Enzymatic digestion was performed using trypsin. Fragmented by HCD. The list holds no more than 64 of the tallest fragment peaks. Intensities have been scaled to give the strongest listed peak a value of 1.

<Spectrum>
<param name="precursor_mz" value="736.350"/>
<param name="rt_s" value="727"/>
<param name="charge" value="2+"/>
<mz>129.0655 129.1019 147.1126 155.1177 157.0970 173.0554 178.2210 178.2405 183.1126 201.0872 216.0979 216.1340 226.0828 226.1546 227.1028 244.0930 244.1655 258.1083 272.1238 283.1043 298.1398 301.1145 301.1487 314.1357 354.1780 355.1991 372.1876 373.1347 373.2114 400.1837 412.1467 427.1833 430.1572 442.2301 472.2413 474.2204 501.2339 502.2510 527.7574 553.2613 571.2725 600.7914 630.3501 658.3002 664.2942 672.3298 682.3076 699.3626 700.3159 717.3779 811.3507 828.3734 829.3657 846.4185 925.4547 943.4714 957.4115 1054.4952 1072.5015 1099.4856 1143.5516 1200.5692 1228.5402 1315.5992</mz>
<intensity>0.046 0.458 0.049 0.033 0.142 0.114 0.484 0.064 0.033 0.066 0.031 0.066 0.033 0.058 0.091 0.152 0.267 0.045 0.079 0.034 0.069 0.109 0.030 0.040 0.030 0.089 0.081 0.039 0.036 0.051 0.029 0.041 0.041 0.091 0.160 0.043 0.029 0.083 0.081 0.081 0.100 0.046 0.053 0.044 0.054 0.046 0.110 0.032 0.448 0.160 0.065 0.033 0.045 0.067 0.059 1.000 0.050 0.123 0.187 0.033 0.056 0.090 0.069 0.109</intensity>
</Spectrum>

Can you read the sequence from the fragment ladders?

In neutral form, the 2+ precursor at m/z 736.350 has a mass of 1470.685 Da.

y series read C-terminus first; origin at water plus a proton (19.018):
y1 147.1126: +128.0948 = K
y2 244.1655: +97.0529 = P
y3 373.2114: +129.0459 = E
y4 502.2510: +129.0396 = E
y5 630.3501: +128.0991 = K
y6 717.3779: +87.0278 = S
y7 846.4185: +129.0406 = E
y8 943.4714: +97.0529 = P
y9 1072.5015: +129.0301 = E
y10 1143.5516: +71.0501 = A
y11 1200.5692: +57.0176 = G
y12 1315.5992: +115.0300 = D
The gap from the last y ion to the whole peptide (MH+) is 156.09, which corresponds to tentatively R, or G + V, order unknown

From the N-terminus, the b series, with one proton (1.007) as its origin:
b? 157.0970: +156.0897 = tentatively R, or G + V, order unknown
b? 272.1238: +115.0268 = D
b? 400.1837: +128.0599 = tentatively Q, or A + G, order unknown
b? 1099.4856: +699.3019 = a gap (residues unknown)
b? 1228.5402: +129.0546 = E
From the last b ion to the whole peptide (MH+ - H2O): 225.14 = tentatively K + P, order unknown

Reading, N- to C-terminus: <gap 156.0897>DGAEPESKEEPK (unresolved stretches are given as masses).

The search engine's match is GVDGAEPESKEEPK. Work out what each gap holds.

GV accounts for the 156.0897 gap (calc. 156.090).
Whole peptide: calculated 1470.684 Da, measured 1470.685.

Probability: 0.99
Ion assignments:
129.07	GA internal
129.10	a2
147.11	y1
157.10	b2
173.06	DG internal
201.09	AE internal
216.13	SK internal
226.15	y2-H2O
227.10	EP internal
244.09	DGA internal
244.17	y2
258.11	GAE internal
272.12	b3
298.14	AEP internal
314.14	PES internal
355.20	y3-H2O
372.19	a5
373.13	DGAE internal
373.21	y3
400.18	b5
427.18	AEPE internal
442.23	PESK internal
472.24	y8^2
474.22	ESKE internal
502.25	y4
527.76	y9-H2O^2
571.27	PESKE internal
600.79	y11^2
630.35	y5
658.30	y12^2
699.36	y6-H2O
700.32	PESKEE internal
717.38	y6
846.42	y7
925.45	y8-H2O
943.47	y8
1054.50	y9-H2O
1072.50	y9
1099.49	b11
1143.55	y10
1200.57	y11
1228.54	b12
1315.60	y12